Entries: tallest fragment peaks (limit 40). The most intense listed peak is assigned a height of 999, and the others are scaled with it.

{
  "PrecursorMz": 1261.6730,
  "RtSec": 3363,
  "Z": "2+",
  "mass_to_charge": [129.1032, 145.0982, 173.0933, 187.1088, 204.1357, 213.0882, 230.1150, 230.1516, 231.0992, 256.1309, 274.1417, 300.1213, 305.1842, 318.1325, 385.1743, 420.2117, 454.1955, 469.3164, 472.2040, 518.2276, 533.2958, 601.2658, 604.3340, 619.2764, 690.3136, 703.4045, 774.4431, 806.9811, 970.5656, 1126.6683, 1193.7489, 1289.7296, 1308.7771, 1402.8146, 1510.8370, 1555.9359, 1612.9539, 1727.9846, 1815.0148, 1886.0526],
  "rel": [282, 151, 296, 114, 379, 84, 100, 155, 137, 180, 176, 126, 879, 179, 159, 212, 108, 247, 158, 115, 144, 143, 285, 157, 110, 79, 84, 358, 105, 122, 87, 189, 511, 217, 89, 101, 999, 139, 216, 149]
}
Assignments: 204.14: y2 +KG | 305.18: y3 +T | 420.21: y4 +D | 533.30: y5 +L | 604.33: y6 +A | 703.40: y7 +V | 774.44: y8 +A | 970.57: y10 +PV | 1126.67: y11 +R | 1289.73: y12 +Y | 1402.81: y13 +L | 1612.95: y15 +PI | 806.98: y15++ | 1727.98: y16 +D | 1815.01: y17 +S | 1886.05: y18 +A | 173.09: b2 +TA | 274.14: b3 +T | 187.11: y2-NH3 | 256.13: b3-H2O | 385.17: b4-H2O | 472.20: b5-H2O | 619.28: b6-H2O | 690.31: b7-H2O | 145.10: a2 | 213.09: int(DP) | 230.15: int(TK) | 231.10: int(TE) | 300.12: int(SDP) | 318.13: int(TES)
Candidate peptides:
- TATESFASDPILYRPVAVALDTKG | 99%
Modifications: none | Theoretical neutral mass: 2521.3064 Da | Precursor mass error: +9.9 ppm | Protein match: Pyruvate kinase PKM (PKM, P14618) | Observed mass: 2521.331 Da | Residues whose order the peaks leave open: T1-A2, E4-F6, P10-I11, P15-V16, K23-G24

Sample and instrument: Organism of origin: Homo sapiens. Sample details: clinical group: histologically normal; time: fetal; material: testis; extract: SDS-PAGE gel protein fractionation; method: gel fractionation, LTQ Orbitrap Velos; fraction: 10. The peptide ions were fragmented by HCD.